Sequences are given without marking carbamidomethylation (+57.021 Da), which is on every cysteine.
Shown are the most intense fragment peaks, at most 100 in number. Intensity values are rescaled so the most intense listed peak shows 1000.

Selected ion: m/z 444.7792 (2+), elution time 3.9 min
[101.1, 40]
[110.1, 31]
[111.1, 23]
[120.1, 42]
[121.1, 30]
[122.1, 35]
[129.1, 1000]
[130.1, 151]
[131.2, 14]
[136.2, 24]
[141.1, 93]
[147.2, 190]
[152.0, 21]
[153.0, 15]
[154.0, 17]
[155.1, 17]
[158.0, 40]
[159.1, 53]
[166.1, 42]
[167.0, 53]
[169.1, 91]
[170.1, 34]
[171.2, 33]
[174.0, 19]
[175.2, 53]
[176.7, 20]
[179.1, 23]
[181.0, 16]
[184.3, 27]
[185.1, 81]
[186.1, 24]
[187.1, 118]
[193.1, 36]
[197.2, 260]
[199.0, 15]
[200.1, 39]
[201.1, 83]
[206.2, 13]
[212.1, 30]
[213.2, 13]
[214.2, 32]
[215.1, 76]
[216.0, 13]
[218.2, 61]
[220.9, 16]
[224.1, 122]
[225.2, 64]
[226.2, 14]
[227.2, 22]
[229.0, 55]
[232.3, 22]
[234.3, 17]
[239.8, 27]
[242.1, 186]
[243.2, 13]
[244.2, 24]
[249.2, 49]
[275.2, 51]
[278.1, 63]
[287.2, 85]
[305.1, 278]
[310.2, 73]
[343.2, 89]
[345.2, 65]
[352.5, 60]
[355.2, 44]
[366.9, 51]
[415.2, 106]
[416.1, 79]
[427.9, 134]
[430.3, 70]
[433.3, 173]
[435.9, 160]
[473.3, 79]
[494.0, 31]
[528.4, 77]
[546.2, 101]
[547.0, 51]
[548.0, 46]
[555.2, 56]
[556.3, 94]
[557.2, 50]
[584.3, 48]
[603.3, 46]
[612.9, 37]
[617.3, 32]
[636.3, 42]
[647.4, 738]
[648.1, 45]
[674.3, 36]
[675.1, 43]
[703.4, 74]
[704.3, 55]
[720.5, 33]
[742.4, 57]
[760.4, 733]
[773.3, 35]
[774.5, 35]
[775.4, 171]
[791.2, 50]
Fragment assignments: a1 at 101.1, y1-18 at 129.1, y1 at 147.2, y2-18 at 200.1, y2-17 at 201.1, a2 at 214.2, y2 at 218.2, b2-18 at 224.1, b2 at 242.1, y3-18 at 287.2, y3 at 305.1, b3 at 343.2, y4-18 at 415.2, y4 at 433.3, precursor-18^2 at 435.9, y5-18 at 528.4, y5 at 546.2, a5 at 556.3, b5 at 584.3, y6 at 647.4, y7 at 760.4
Suggested sequence: KLTLQSAK - 99%
Mods: none | Elemental formula: C39H73N11O12 | Theoretical neutral mass: 887.5440 Da | Matched intensity: 54% | Bonds covered: 7 of 7 | Neutral mass: 887.544 Da

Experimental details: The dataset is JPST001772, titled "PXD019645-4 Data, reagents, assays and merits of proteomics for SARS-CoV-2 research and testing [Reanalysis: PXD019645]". Enzyme used for proteolysis: trypsin. The instrument used was Orbitrap Fusion Lumos. Fragment m/z values are accurate only to about 0.5.